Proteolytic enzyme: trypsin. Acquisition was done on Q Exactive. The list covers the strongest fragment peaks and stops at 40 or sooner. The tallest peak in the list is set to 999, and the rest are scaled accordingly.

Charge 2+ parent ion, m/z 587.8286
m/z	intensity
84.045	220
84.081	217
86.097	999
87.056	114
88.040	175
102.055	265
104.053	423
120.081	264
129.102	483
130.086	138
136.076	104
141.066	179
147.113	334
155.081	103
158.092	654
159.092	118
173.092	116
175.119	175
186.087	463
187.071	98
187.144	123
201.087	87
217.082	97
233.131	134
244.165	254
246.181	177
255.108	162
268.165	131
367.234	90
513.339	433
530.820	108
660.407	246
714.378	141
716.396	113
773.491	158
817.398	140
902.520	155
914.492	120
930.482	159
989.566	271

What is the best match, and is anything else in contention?
NASELFPAVVK - 99%

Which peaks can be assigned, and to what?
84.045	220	immonium E-H2O
84.081	217	immonium K-NH3
86.097	999	immonium L/I
87.056	114	a1+
88.040	175	none
102.055	265	immonium E
104.053	423	none
120.081	264	immonium F
129.102	483	y1-H2O+
130.086	138	y1-NH3+
136.076	104	none
141.066	179	none
147.113	334	y1+
155.081	103	none
158.092	654	a2+
159.092	118	none
173.092	116	none
175.119	175	none
186.087	463	b2+
187.071	98	none
187.144	123	none
201.087	87	none
217.082	97	SE internal
233.131	134	none
244.165	254	none
246.181	177	y2+
255.108	162	b3-H2O+
268.165	131	PAV internal
367.234	90	PAVV internal
513.339	433	y5+
530.820	108	none
660.407	246	y6+
714.378	141	none
716.396	113	none
773.491	158	y7+
817.398	140	none
902.520	155	none
914.492	120	none
930.482	159	none
989.566	271	y9+

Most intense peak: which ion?
Ion immonium L/I is the peak at m/z 86.097: the immonium ion of leucine or isoleucine.

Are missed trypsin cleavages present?
No, none.

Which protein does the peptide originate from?
AP-3 complex subunit beta-1 (AP3B1, O00203, Homo sapiens), residues 75 to 85 (other genes whose proteins hold it: 1).